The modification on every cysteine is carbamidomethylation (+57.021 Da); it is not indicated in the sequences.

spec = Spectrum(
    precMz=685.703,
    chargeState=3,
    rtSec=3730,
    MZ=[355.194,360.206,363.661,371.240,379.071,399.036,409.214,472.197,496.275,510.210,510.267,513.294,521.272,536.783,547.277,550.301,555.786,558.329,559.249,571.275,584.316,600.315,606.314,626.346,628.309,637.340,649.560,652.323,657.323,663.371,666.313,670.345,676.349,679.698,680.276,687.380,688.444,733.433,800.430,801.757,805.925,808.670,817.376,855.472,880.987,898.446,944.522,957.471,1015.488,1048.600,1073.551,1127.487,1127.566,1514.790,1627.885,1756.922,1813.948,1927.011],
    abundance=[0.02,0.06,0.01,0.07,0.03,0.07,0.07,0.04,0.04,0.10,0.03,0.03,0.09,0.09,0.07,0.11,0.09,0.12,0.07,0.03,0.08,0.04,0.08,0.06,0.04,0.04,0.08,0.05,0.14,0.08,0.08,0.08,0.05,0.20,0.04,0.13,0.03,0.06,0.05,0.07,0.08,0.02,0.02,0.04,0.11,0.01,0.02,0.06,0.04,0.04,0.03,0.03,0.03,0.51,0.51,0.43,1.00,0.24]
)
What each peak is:
360.206 y3
558.329 y5
687.380 y6
944.522 y9
1073.551 y10
1514.790 y14
1627.885 y15
1756.922 y16
1813.948 y17
1927.011 y18
628.309 b13^2+
670.345 y6-17
663.371 y12-17^2+
805.925 y15-17^2+
547.277 b11-18^2+
676.349 b14-17^2+
679.698 precursor-18^3+
Peptide call: GALGELDGRLESGLEVVGQR (confident)
Calculated monoisotopic mass: 2054.0756 Da
Share of listed intensity explained: 61%
Bond coverage: 11 of 19
Protein's organism: Chlamydomonas reinhardtii
Measured neutral mass: 2054.087 Da

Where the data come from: The digest was prepared with trypsin. For these measurements the instrument was Q Exactive.